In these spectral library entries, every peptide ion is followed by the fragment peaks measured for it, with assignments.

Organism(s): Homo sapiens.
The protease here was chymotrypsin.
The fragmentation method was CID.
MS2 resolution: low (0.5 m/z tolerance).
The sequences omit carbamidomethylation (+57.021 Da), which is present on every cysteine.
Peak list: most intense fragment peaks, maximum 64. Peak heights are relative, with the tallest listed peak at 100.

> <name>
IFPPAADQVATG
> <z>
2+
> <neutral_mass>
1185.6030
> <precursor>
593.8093
1011.5 = 9 b10 iso1
1010.5 = 32 b10
972.2 = 12
939.5 = 13 b9
927.4 = 5 y10 iso1
926.4 = 16 y10
908.4 = 11 y10-18
856.5 = 6
847.4 = 13
840.3 = 8 b8
759.6 = 6
748.1 = 15
742.0 = 13
712.4 = 6 b7
648.5 = 13
642.4 = 8
631.0 = 10
617.3 = 6
587.5 = 6
585.0 = 100 precursor-18(2+)
584.2 = 8
582.5 = 8
581.7 = 41
579.3 = 9 b6-18
578.2 = 5
576.3 = 21
575.5 = 17
573.4 = 5 y6-18 iso1
572.3 = 16 y6-18
570.5 = 6
569.4 = 8 a6
562.4 = 9
558.5 = 7
556.5 = 97
550.2 = 7
547.2 = 7
542.5 = 6
541.6 = 6
539.3 = 5
533.4 = 5
528.4 = 9
523.4 = 5
519.4 = 10
518.4 = 16
515.2 = 12
511.3 = 6
508.8 = 11
505.6 = 7
503.3 = 6
488.1 = 8
487.3 = 29
484.3 = 6
480.3 = 6
475.3 = 8 y5
463.9 = 8
463.2 = 5
454.8 = 49
446.9 = 6
426.3 = 7
414.2 = 11
413.2 = 6
356.1 = 18
355.1 = 12
261.1 = 10 b2
END
Confidence in the match: 99%